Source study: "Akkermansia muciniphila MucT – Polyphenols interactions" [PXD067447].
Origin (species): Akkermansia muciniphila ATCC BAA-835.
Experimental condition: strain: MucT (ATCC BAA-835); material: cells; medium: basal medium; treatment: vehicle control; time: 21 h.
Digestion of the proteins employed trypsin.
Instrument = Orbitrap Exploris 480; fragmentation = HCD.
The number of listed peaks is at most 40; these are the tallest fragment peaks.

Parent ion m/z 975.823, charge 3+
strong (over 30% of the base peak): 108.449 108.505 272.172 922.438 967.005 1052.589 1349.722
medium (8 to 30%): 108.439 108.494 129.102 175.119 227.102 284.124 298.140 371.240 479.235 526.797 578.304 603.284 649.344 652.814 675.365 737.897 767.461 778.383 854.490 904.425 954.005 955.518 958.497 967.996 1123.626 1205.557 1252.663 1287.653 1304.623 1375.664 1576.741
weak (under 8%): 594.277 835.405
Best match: HGGNIVAEGSPADVASNPEAPTSPWLVPR, probability 99%
Mods: none
Calculated monoisotopic mass: 2924.4417 Da
Matched intensity: 70%
Observed mass: 2924.447 Da
Stretches of unproven order: H1-I5, P11-D13, S16-N17, P21-T22, P24-L26
Peak assignments: y1 = 175.119, y2 = 272.172, y3 = 371.240, y6 = 767.461, y7 = 854.490, y9 = 1052.589, y9²⁺ = 526.797, y10 = 1123.626, y11 = 1252.663, y12 = 1349.722, y12²⁺ = 675.365, b5 = 479.235, b6 = 578.304, b7 = 649.344, b8 = 778.383, b9 = 835.405, b10 = 922.438, b13 = 1205.557, b13²⁺ = 603.284, b14 = 1304.623, b14²⁺ = 652.814, b15 = 1375.664, b17 = 1576.741, b10-H2O = 904.425, b13-H2O²⁺ = 594.277, internal-PE = 227.102, internal-PAD = 284.124, internal-PEA = 298.140